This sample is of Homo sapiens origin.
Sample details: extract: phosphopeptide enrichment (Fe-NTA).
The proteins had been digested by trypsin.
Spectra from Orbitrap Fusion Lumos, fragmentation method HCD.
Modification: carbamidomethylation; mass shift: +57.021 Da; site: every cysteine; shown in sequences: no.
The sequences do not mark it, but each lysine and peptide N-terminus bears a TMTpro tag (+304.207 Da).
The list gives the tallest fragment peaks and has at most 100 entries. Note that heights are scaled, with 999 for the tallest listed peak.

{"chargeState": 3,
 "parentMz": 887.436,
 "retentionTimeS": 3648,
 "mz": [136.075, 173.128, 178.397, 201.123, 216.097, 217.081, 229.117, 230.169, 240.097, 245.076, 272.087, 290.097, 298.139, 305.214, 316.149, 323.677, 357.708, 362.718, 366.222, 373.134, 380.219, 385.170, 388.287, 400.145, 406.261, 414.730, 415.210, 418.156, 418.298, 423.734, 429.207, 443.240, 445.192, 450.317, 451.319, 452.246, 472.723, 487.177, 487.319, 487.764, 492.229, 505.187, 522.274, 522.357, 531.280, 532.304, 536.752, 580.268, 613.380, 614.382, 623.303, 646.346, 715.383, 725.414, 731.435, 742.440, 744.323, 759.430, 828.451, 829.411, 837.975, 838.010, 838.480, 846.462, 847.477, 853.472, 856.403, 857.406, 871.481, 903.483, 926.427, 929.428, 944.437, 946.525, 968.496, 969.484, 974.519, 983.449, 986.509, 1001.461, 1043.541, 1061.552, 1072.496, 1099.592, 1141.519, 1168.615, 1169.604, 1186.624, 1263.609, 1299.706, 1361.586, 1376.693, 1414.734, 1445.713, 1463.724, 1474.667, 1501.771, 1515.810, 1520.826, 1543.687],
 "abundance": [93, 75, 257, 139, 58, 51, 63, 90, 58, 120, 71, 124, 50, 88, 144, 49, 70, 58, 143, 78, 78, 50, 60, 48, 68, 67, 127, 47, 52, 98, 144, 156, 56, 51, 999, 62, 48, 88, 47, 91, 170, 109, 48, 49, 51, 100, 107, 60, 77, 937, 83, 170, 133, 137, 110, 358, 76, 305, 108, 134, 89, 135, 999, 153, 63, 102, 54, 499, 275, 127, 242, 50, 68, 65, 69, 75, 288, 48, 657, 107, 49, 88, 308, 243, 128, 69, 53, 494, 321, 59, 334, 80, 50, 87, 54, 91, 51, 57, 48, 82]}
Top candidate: TGS(ph)NISGASSDISLDEQYK (0.98)
Mods: phosphorylation on S3; Elemental formula: C97[13C]14H181N24[15N]4O44P; Calculated mass: 2659.2875 Da; Matched intensity: 67%; Backbone bonds with an ion: 16 of 18; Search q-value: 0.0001; Taxon: Homo sapiens; Observed mass: 2659.286 Da; Order not fixed by the main ion series: G2-N4
Explained peaks: 451.319: y1, 614.382: y2, 986.509: y5, 857.406: b5, 1186.624: y7, 742.440: y3, 1361.586: b11, 1263.609: b11-H3PO4, 1072.496: b8, 759.430: b5-H3PO4, 974.519: b8-H3PO4, 871.481: y4, 1099.592: y6, 926.427: b6-H2O, 646.346: b4-H3PO4, 846.462: b6-H3PO4, 316.149: int(SDI), 201.123: int(IS), 725.414: y3-NH3, 829.411: a5, 1141.519: b9-H2O, 903.483: b7-H3PO4, 290.097: int(SSD), 245.076: int(DE), 1001.461: b7, 853.472: y4-H2O, 532.304: b3-H3PO4, 136.075: imm(Y), 1474.667: b12, 1061.552: b9-H3PO4, 305.214: intact tag, 1543.687: b13-H2O, 1376.693: b12-H3PO4, 373.134: int(DEQ), 744.323: b4, 173.128: int(IS-CO), 969.484: y5-NH3, 272.087: int(SSD-H2O), 968.496: y5-H2O, 1168.615: y7-H2O, 944.437: b6, 406.261: b1, 229.117: int(DI), 1299.706: y8, 216.097: int(SGA), 445.192: int(SLDE), 1463.724: b13-H3PO4, 1169.604: y7-NH3, 1501.771: y10, 217.081: int(DE-CO), 298.139: int(SDI-H2O), 1414.734: y9, 983.449: b7-H2O